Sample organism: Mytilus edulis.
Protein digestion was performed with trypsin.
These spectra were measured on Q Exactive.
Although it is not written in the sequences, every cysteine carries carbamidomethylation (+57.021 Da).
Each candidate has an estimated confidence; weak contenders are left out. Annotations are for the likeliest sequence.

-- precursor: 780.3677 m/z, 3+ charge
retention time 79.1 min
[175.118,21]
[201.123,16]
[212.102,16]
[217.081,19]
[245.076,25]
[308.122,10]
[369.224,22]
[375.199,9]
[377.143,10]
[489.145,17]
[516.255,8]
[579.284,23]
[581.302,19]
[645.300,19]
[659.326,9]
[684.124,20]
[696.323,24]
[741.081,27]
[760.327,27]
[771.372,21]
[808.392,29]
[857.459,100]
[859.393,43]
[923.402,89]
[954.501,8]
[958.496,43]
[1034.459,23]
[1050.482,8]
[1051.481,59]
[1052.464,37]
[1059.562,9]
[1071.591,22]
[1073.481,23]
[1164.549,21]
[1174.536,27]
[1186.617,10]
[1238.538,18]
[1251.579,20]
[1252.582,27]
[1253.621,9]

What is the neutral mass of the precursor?
From (m/z − 1.00728) × 3 we get 2338.081 Da.

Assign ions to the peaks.
923.402 -> y7 | 859.393 -> y7-64 | 1174.536 -> y10-64 | 760.327 -> y6 | 696.323 -> y6-64 | 1073.481 -> y9-64 | 1034.459 -> b17(2+) | 369.224 -> y3 | 175.118 -> y1 | 581.302 -> y5-64 | 645.300 -> y5 | 1238.538 -> y10 | 659.326 -> b11(2+) | 516.255 -> y4 | 954.501 -> b8

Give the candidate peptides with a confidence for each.
1. KKPNPEM[+15.9949]LFTDVYDEM[+15.9949]PPR: 90%

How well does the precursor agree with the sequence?
Error in ppm: -6.9 (calculated m/z 780.3731).

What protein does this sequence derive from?
2-oxoisovalerate dehydrogenase subunit alpha (MEDL_18244, A0A8S3R720), residues 383 to 401.